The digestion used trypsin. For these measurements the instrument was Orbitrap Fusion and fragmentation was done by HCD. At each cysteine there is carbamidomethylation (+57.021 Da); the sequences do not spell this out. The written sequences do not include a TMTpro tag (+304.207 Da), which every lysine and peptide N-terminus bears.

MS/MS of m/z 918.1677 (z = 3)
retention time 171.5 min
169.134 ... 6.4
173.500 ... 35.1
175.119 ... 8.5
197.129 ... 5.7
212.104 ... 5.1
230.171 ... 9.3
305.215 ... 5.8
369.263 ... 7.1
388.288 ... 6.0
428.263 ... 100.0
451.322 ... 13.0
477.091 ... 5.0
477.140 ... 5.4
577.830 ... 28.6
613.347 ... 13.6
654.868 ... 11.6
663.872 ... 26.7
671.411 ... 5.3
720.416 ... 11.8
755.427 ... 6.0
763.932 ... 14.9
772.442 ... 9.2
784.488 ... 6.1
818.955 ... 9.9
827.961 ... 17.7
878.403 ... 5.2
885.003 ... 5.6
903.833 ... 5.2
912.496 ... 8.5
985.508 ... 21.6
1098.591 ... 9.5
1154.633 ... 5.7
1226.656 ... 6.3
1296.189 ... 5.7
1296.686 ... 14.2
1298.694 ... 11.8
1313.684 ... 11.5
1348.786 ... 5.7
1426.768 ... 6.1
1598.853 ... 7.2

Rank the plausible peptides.
KACADATLSQITNNIDPVGR
Probability correct: 99%

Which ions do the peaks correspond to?
int(PV-CO) = 169.13, y1 = 175.12, int(PV) = 197.13, cleaved tag = 305.22, b1(2+) = 369.26, y4 = 428.26, b5(2+) = 577.83, b6(2+) = 613.35, b7-H2O(2+) = 654.87, b7(2+) = 663.87, b8(2+) = 720.42, b9(2+) = 763.93, b10-H2O(2+) = 818.96, b10(2+) = 827.96, p-NH3(3+) = 912.50, y9 = 985.51, y10 = 1098.59, y11 = 1226.66, y12 = 1313.68, y13 = 1426.77, y15 = 1598.85

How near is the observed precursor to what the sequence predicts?
The error is -0.8 ppm, given a calculated m/z of 918.1684.

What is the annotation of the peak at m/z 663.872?
m/z 663.872 is labelled b7(2+), which refers to the first 7 residues (KACADAT), charge 2+.

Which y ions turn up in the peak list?
y1, y4, y9, y10, y11, y12, y13 and y15.

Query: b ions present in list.
b1, b5, b6, b7, b8, b9 and b10.